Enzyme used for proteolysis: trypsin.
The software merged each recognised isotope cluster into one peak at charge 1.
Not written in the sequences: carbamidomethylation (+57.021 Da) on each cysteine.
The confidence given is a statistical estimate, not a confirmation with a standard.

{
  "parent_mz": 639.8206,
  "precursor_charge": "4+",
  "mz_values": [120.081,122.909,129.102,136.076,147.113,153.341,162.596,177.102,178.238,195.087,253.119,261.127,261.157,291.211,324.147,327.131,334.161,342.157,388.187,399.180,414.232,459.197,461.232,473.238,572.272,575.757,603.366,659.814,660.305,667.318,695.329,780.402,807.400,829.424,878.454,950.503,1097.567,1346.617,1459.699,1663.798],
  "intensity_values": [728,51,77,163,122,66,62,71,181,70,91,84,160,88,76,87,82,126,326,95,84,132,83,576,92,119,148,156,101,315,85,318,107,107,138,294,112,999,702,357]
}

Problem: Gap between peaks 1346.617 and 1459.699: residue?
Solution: Gap 113.082: leucine or isoleucine (L/I), residue mass 113.084.

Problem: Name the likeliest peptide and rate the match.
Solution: GFHGPTVDHDSPVLFGILGHPDNK
P(correct): 99%

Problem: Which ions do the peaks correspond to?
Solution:
147.11 y1 +K
261.16 y2 +N
473.24 y4 +PD
667.32 y6 +GH
334.16 y6^2
780.40 y7 +L
950.50 y9 +GI
1097.57 y10 +F
342.16 b3 +GFH
399.18 b4 +G
575.76 b11^2
1346.62 b13 +PV
1459.70 b14 +L
1663.80 b16 +FG
129.10 y1-H2O
324.15 b3-H2O
177.10 a2
195.09 internal HG
327.13 internal PDN
120.08 imm F

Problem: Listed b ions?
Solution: b3, b4, b11, b13, b14 and b16.